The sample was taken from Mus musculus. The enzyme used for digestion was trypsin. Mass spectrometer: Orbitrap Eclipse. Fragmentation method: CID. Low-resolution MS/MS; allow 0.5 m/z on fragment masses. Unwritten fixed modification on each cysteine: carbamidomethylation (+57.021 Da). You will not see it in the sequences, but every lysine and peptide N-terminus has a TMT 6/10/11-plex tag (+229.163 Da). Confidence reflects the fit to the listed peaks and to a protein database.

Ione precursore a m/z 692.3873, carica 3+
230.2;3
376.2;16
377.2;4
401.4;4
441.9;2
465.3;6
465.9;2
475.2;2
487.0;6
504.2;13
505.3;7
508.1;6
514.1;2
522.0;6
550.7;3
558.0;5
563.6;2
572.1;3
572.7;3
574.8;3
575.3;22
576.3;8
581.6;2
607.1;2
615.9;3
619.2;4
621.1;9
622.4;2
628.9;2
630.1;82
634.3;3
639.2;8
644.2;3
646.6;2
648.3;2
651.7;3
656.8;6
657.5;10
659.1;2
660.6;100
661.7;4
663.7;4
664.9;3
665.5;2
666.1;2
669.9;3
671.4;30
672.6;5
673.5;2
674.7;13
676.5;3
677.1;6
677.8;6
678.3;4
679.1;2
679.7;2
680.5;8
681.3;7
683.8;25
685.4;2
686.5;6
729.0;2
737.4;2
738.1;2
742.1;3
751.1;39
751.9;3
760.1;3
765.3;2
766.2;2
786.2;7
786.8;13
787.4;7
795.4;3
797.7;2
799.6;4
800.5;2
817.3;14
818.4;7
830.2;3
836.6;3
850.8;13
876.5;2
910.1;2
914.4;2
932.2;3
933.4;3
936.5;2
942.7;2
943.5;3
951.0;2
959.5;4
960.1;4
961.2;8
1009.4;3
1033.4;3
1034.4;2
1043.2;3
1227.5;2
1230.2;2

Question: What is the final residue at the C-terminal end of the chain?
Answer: The residue is lysine (K).

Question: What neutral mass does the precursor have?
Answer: (m/z − 1.00728) × 3 = 2074.140 Da.

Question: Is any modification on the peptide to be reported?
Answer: No reportable modification.

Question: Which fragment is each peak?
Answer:
| m/z | ion |
|---|---|
| 376.2 | y1 +K |
| 504.2 | y2 +Q |
| 575.3 | y3 +A |
| 817.3 | y5 +EL |
| 1033.4 | y7 +TD |
| 630.1 | b9++ |
| 751.1 | b11++ +EL |
| 786.8 | b12++ +A |
| 850.8 | b13++ +Q |
| 671.4 | y4-NH3 |
| 914.4 | y6-H2O |
| 621.1 | b9-H2O++ or b9-NH3++ |
| 377.2 | y1 M+1 |
| 576.3 | y3 M+1 |
| 672.6 | y4-NH3 M+1 |
| 818.4 | y5 M+1 |
| 1034.4 | y7 M+1 |

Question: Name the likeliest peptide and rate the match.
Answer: TRANEQLTDELAQK
Probability correct: 0.99
Competing matches: none in contention